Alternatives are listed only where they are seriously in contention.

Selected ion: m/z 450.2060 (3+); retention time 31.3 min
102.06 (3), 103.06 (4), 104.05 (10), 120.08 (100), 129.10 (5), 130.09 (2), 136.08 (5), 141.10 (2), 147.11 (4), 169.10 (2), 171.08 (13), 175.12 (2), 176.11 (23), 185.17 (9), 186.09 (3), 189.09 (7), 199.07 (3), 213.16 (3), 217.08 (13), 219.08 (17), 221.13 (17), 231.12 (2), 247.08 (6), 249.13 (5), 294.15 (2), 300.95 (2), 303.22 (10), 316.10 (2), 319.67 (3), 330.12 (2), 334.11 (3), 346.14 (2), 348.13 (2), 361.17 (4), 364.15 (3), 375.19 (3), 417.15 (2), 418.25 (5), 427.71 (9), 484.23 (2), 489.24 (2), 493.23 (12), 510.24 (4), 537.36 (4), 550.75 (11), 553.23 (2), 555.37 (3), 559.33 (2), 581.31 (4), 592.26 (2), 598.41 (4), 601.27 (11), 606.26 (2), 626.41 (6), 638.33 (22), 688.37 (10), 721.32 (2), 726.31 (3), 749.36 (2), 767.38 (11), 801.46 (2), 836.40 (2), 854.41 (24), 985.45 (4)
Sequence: FTDMSEGYDRK
Confidence: almost certain, 99%
Runners-up: none in contention
Modifications: none; Calculated monoisotopic mass: 1347.5765 Da; Precursor mass error: +14.6 ppm; Bond coverage: 10 of 10
Peak annotations: 147.11 [y1] | 303.22 [y2] | 418.25 [y3] | 581.31 [y4] | 638.33 [y5] | 319.67 [y5++] | 767.38 [y6] | 854.41 [y7] | 427.71 [y7++] | 985.45 [y8] | 493.23 [y8++] | 550.75 [y9++] | 601.27 [y10++] | 249.13 [b2] | 364.15 [b3] | 129.10 [y1-H2O] | 130.09 [y1-NH3] | 749.36 [y6-H2O] | 375.19 [y6-H2O++] | 836.40 [y7-H2O] | 484.23 [y8-H2O++] | 592.26 [y10-H2O++] | 231.12 [b2-H2O] | 346.14 [b3-H2O] | 221.13 [a2] | 189.09 [internal TD-CO] | 199.07 [internal TD-H2O] | 217.08 [internal TD] | 219.08 [internal MS] | 247.08 [internal DM] | 316.10 [internal DMS-H2O] | 330.12 [internal TDM-H2O] | 334.11 [internal DMS] | 348.13 [internal TDM] | 102.06 [immonium E] | 104.05 [immonium M] | 120.08 [immonium F] | 136.08 [immonium Y]

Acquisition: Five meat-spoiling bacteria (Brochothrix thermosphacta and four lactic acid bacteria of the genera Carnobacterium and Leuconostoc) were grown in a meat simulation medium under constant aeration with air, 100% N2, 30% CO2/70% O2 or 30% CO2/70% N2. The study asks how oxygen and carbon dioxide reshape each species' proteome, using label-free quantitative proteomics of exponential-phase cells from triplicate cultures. Sample details: material: bacterial cells; medium: meat simulation medium; time: exponential growth phase. The peptides come from proteins digested with trypsin. The instrument in this experiment was Q Exactive HF-X; ions were fragmented by HCD.